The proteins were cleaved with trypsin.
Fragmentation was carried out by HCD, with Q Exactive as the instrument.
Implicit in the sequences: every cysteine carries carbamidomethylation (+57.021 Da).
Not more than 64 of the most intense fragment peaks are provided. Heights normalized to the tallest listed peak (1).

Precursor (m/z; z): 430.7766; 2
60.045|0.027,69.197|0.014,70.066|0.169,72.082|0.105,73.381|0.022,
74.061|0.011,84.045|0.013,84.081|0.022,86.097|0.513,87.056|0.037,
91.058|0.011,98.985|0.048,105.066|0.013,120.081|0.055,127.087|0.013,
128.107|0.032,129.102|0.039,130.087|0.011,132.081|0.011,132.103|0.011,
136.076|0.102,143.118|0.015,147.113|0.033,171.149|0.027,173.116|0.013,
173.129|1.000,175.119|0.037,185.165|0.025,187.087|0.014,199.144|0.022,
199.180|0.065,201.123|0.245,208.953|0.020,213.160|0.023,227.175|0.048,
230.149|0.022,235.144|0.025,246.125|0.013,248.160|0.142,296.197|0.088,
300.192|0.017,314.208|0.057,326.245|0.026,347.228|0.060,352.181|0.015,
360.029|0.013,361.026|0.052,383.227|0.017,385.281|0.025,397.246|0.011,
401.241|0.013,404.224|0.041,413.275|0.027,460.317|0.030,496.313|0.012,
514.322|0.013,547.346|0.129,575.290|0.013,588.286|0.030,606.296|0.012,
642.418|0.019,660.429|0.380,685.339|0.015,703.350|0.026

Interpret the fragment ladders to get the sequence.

Converting the precursor at m/z 430.7766 (2+) to neutral mass gives 859.539 Da.

y fragments, read from the C-terminus, starting with one water and one proton (19.018):
y1 147.113: +128.095 = K
y2 248.160: +101.047 = T
y3 347.228: +99.068 = V
y4 460.317: +113.089 = L/I
y5 547.346: +87.029 = S
y6 660.429: +113.083 = L/I
Gap from the last y ion to MH+: 200.12 = a mass that would fit L/I + S, or T + V

Here is the b series, read from the N-terminus and starting from a proton (1.007):
b2 201.123: +200.116 = a mass that would fit L/I + S, or T + V
b3 314.208: +113.085 = L/I
b4 401.241: +87.033 = S
b5 514.322: +113.081 = L/I
Difference between MH+ less water and the last b ion: 328.21 = a stretch of undetermined residues

Putting the steps together: <gap 200.116>LSLVTK. This is not a full sequence. Read L as L or I.

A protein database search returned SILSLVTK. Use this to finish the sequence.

Gap 200.116 -> SI (200.116)
Total: 859.538 Da calculated, 859.539 Da from the precursor.

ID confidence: near certain
Peak annotations: 60.05 = a(1), 72.08 = V immonium, 74.06 = T immonium, 84.08 = K-NH3 immonium, 86.10 = L/I immonium, 129.10 = y(1)-H2O, 130.09 = y(1)-NH3, 147.11 = y(1), 173.13 = a(2), 185.17 = internal LV-CO, 199.18 = internal IL-CO, 201.12 = b(2), 213.16 = internal LV, 227.18 = internal IL, 230.15 = y(2)-H2O, 248.16 = y(2), 296.20 = b(3)-H2O, 300.19 = internal SLV, 314.21 = b(3), 347.23 = y(3), 383.23 = b(4)-H2O, 401.24 = b(4), 413.28 = internal LSLV, 460.32 = y(4), 496.31 = b(5)-H2O, 514.32 = b(5), 547.35 = y(5), 642.42 = y(6)-H2O, 660.43 = y(6)